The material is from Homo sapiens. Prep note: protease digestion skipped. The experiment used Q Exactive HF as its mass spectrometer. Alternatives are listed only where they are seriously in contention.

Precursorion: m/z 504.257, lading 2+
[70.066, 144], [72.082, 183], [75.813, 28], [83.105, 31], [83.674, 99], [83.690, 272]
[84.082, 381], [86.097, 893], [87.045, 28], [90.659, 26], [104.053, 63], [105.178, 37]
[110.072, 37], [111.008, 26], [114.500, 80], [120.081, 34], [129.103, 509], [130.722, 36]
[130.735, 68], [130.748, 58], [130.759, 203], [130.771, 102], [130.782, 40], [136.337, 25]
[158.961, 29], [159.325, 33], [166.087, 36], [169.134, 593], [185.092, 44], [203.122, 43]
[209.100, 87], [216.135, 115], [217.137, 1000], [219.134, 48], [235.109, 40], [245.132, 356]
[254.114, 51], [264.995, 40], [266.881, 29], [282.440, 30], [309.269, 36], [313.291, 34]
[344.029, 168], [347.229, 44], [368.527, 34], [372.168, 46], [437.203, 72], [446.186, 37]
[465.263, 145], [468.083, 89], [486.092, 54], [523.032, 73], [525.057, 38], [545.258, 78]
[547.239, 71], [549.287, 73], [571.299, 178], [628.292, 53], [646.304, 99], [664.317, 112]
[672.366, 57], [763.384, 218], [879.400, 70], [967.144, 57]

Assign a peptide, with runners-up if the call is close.
1) IMVDDSKTV - very strong, 99%

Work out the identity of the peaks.
72.08 [imm(V)], 84.08 [imm(K-NH3)], 86.10 [imm(L/I)], 104.05 [imm(M)], 217.14 [a2], 219.13 [y2], 245.13 [b2], 347.23 [y3], 437.20 [b8-NH3²⁺], 446.19 [int DDSK], 549.29 [y5], 646.30 [y6-H2O], 664.32 [y6], 763.38 [y7]

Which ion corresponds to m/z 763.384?
The peak at m/z 763.384 is assigned to y7, which represents the last 7 residues (VDDSKTV), charge 1+.

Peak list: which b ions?
b2.

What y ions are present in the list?
y2, y3, y5, y6 and y7.